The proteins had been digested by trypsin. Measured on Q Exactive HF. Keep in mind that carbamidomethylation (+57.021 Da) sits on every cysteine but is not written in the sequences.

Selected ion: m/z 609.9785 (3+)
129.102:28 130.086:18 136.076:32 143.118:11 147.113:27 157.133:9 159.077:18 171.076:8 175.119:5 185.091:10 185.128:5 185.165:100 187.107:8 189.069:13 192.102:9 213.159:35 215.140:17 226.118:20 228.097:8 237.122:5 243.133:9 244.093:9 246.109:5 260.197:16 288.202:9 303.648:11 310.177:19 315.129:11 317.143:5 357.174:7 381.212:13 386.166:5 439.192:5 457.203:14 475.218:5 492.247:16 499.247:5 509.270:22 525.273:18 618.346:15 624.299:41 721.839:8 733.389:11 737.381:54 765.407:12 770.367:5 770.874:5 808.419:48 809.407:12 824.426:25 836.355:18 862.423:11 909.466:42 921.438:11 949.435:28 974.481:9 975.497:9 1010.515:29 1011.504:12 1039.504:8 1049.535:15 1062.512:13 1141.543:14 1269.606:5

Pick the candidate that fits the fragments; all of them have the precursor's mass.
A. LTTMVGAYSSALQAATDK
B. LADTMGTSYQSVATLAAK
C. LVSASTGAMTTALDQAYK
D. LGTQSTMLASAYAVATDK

Result: C, LVSASTGAMTTALDQAYK. The b and y ions that match come to 2 for A, 2 for B, 11 for C and 1 for D.

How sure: high
Peak assignments: a2 185.165, y6 737.381, y7 808.419, y8 909.466, y5 624.299, b2 213.159, Y immonium 136.076, y9 1010.515, y1-H2O 129.102, y1 147.113, y4 509.270, y2 310.177, y1-NH3 130.086, SA internal 159.077, y4-NH3 492.247, y3 381.212, DQA internal 315.129, y5-H2O 2+ 303.648, DQ internal 244.093, AL-CO internal 157.133, SAS-H2O internal 228.097, VS internal 187.107, LDQ internal 357.174, ASTG internal 317.143, y12 1269.606, SAS internal 246.109, AL internal 185.128